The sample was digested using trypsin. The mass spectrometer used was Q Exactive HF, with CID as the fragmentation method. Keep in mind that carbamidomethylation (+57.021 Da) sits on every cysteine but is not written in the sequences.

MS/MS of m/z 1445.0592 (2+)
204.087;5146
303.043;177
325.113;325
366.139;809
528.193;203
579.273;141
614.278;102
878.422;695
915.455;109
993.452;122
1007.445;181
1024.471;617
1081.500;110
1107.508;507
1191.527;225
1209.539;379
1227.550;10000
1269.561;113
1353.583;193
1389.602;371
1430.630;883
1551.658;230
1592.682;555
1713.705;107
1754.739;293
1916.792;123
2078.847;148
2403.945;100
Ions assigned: nothing assigned
Best hit: no reliable match
Precursor neutral mass: 2888.104 Da